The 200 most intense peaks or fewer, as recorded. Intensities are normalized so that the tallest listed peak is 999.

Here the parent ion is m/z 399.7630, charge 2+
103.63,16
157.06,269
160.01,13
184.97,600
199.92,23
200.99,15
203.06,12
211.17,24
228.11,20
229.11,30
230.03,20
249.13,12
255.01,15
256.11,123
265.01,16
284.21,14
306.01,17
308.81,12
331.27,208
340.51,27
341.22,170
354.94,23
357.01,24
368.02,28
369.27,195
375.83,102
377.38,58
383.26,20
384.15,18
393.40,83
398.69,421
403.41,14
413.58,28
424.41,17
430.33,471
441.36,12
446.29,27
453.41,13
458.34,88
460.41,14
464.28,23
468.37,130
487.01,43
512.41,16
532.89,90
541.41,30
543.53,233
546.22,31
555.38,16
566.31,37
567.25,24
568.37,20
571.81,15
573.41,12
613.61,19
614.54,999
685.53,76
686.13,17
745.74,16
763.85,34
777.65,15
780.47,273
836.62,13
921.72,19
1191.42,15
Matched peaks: 157.06 [a2], 228.11 [a3], 256.11 [b3], 331.27 [y3], 341.22 [a4], 369.27 [b4], 430.33 [y4], 468.37 [b5], 543.53 [y5], 555.38 [b6], 614.54 [y6], 685.53 [y7]
Plausible peptides: {"IAAIVSPK": "98%"}
Molecular formula: C37H67N9O10
Calculated monoisotopic mass: 797.5011 Da
Precursor mass error: +13.0 ppm
Explained intensity: 53%
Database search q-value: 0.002
Protein match: Tmc redox complex, Uncharacterized protein (tmcD, A0A975GJ51)
Location: 241-248
Residues the ladder does not order: P7-K8

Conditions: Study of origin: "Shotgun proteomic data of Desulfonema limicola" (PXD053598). organism=Desulfonema limicola str. Jadebusen. Experimental condition: strain: Jadebusen; material: cells; extract: whole-cell urea/thiourea lysate, tryptic in-solution digest (shotgun). enzyme=trypsin. Recorded on Bruker Daltonics amaZon series. Fragment tolerance: 0.5 m/z.